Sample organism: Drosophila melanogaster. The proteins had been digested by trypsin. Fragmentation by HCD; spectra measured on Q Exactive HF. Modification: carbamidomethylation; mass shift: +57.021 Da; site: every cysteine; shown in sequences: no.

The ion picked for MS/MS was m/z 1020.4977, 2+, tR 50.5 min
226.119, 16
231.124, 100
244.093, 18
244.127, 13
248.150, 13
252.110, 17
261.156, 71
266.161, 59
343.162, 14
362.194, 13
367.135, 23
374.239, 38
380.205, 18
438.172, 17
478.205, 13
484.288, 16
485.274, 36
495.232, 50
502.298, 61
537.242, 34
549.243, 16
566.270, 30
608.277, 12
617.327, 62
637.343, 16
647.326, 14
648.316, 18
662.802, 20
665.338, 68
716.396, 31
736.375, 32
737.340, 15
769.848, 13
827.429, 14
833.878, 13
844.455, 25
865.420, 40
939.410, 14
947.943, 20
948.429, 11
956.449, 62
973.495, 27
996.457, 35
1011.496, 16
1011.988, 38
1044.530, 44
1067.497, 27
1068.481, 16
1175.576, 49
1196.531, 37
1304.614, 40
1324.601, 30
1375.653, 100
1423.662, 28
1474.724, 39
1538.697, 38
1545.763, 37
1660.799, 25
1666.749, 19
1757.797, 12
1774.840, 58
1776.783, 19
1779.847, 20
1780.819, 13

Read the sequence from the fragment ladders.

The precursor ion at m/z 1020.4977 carries charge 2+, so its neutral mass is 2038.981 Da.

y ladder from the C-terminus, baseline water + proton = 19.018:
y2 261.156: +242.138 = a mass that would fit E + L/I, or K + N
y3 374.239: +113.083 = L/I
y4 502.298: +128.059 = Q
y5 617.327: +115.029 = D
y6 716.396: +99.069 = V
y7 844.455: +128.059 = Q
y8 973.495: +129.040 = E
y9 1044.530: +71.035 = A
y10 1175.576: +131.046 = M
y11 1304.614: +129.038 = E
y12 1375.653: +71.039 = A
y13 1474.724: +99.071 = V
y14 1545.763: +71.039 = A
y15 1660.799: +115.036 = D
y16 1774.840: +114.041 = N
The whole peptide (MH+) lies 265.15 above the last y ion, matching a mass that would fit H + K

b series, read from the N-terminus, starting from a proton (1.007):
b2 266.161: +265.154 = a mass that would fit H + K
b3 380.205: +114.044 = N
b4 495.232: +115.027 = D
b5 566.270: +71.038 = A
b6 665.338: +99.068 = V
b7 736.375: +71.037 = A
b8 865.420: +129.045 = E
b9 996.457: +131.037 = M
b10 1067.497: +71.040 = A
b11 1196.531: +129.034 = E
b12 1324.601: +128.070 = Q
b13 1423.662: +99.061 = V
b14 1538.697: +115.035 = D
b15 1666.749: +128.052 = Q
b16 1779.847: +113.098 = L/I
From the last b ion up to MH+ less water: 242.13 = a mass that would fit E + L/I, or K + N

What the steps support is (265.154 Da)NDAVAEMAEQVDQL(242.138 Da); they leave the rest open. L stands for leucine or isoleucine, which have the same mass.

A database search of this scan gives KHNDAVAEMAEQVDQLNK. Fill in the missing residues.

265.154: KH, 265.154 by calculation
242.138: NK, 242.138 by calculation
Total: 2038.974 Da calculated, 2038.981 Da from the precursor.

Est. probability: 0.99
Annotation:
  244.093 internal DQ
  244.127 y2-NH3
  248.150 b2-H2O
  252.110 internal HN
  261.156 y2
  266.161 b2
  343.162 internal QVD
  362.194 b3-H2O
  367.135 internal HND
  374.239 y3
  380.205 b3
  438.172 internal HNDA
  478.205 b4-NH3
  484.288 y4-H2O
  485.274 y4-NH3
  495.232 b4
  502.298 y4
  549.243 b5-NH3
  566.270 b5
  617.327 y5
  637.343 a6
  647.326 b6-H2O
  648.316 b6-NH3
  662.802 b12²⁺
  665.338 b6
  716.396 y6
  736.375 b7
  769.848 b14²⁺
  827.429 y7-NH3
  833.878 b15²⁺
  844.455 y7
  865.420 b8
  947.943 y17-NH3²⁺
  956.449 y17²⁺
  973.495 y8
  996.457 b9
  1011.496 prec-H2O²⁺
  1011.988 prec-NH3²⁺
  1044.530 y9
  1067.497 b10
  1175.576 y10
  1196.531 b11
  1304.614 y11
  1324.601 b12
  1375.653 y12
  1423.662 b13
  1474.724 y13
  1538.697 b14
  1545.763 y14
  1660.799 y15
  1666.749 b15
  1757.797 y16-NH3
  1774.840 y16
  1779.847 b16